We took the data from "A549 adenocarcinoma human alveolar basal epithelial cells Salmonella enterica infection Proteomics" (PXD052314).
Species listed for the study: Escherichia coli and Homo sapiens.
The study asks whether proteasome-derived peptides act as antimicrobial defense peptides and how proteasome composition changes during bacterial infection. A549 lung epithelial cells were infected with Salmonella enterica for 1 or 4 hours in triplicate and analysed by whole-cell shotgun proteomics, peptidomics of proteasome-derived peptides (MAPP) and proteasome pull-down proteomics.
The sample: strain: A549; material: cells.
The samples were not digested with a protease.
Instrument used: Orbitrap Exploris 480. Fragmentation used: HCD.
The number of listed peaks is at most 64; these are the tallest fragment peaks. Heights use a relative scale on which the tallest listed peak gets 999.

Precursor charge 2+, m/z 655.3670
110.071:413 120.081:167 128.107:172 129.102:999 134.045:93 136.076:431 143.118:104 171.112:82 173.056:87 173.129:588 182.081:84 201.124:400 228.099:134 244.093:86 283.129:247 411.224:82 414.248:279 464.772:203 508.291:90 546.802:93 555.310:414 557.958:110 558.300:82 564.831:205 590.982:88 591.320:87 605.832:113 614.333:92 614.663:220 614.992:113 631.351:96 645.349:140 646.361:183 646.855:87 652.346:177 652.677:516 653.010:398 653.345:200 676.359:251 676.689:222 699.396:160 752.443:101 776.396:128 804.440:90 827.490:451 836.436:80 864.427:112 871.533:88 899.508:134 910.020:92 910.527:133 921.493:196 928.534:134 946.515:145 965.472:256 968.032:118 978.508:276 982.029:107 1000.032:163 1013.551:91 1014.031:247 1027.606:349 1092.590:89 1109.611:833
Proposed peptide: VTPARVQFKTY 99%
Formula: C61H96N16O16
Error: +0.3 ppm
Intensity explained: 36%
Cleavages seen: 6 of 10
From protein: Acyl-protein thioesterase 2 (LYPLA2, O95372)
Position in protein: 195-205
Measured neutral mass: 1308.719 Da
Peak assignments: {"120.081": "immonium F", "136.076": "immonium Y", "173.129": "a2", "182.081": "y1", "201.124": "b2", "283.129": "y2", "411.224": "y3", "508.291": "b5-NH3", "555.310": "y9^2", "564.831": "b10^2", "605.832": "y10^2", "646.361": "precursor-H2O^2", "646.855": "precursor-NH3^2", "699.396": "internal-PARVQF", "752.443": "b7", "899.508": "b8", "1027.606": "b9", "1092.590": "y9-NH3", "1109.611": "y9"}